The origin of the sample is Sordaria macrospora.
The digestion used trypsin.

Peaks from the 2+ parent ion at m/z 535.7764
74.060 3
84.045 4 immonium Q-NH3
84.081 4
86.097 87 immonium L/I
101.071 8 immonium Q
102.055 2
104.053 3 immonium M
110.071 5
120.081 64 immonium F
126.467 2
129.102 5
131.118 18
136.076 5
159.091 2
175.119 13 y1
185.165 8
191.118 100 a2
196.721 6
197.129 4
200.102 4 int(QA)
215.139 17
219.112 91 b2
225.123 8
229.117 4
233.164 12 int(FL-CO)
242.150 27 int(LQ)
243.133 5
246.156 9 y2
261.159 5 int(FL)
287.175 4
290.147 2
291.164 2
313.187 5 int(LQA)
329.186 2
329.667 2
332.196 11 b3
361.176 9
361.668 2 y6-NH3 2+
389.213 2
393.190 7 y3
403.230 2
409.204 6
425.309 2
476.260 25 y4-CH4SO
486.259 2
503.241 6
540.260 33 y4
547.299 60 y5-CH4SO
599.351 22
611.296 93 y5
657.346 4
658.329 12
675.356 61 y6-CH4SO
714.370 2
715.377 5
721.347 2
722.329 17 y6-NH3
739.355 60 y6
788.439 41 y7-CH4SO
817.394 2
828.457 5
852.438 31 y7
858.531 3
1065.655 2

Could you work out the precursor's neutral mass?
That works out to 1069.538 Da: (m/z − 1.00728) × 2.

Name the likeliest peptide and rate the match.
AFLQAFM[Oxidation]AR, 0.99

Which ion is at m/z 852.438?
That's y7 at m/z 852.438, in other words the last 7 residues (LQAFMAR), charge 1+.

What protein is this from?
Non-structural maintenance of chromosomes element 1 homolog (SMACR_00743, A0A8S9A1S7), residues 19 to 27.